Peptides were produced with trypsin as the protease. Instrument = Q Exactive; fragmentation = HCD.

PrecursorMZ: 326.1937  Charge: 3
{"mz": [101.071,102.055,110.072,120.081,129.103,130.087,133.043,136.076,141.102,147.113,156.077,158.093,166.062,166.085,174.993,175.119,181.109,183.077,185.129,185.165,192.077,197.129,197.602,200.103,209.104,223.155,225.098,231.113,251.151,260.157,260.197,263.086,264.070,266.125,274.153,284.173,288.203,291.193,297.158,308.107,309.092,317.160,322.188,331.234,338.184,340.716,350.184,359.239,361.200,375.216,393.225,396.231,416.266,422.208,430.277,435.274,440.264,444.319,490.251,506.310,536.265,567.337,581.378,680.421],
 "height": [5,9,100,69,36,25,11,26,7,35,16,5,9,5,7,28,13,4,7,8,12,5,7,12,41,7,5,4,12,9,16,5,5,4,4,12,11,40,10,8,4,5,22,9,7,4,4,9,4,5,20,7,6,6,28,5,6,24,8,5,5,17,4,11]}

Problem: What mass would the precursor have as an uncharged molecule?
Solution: 975.559 Da, the result of (m/z minus 1.00728) times 3.

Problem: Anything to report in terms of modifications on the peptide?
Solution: No reportable modification.

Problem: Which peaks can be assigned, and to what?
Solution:
y1 +R	175.119
y2 +L	288.203
y3 +A	359.239
y4 +A	430.277
y5 +H	567.337
y5^2	284.173
y6 +L	680.421
y6^2	340.716
y8^2 +AQ	440.264
b3 +PAQ	297.158
b5^2 +LH	274.153
y1-NH3	158.093
y7-NH3^2	396.231
a2	141.102
int(LHA)	322.188
int(LHAA)	393.225
imm Q	101.071
imm H	110.072

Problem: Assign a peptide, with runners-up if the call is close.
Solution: PAQLHAALR
Reliability: 95%
Other contenders: none found

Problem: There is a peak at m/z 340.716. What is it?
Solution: m/z: 340.716 | Ion: y6^2 | Description: the last 6 residues (LHAALR), charge 2+

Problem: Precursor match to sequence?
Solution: Calculated m/z: 326.1944; error: -2.2 ppm.

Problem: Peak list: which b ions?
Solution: b3 and b5.

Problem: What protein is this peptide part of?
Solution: Integrator complex subunit 5 (INTS5, A0A8V0X0V3, Gallus gallus), residues 587 to 595.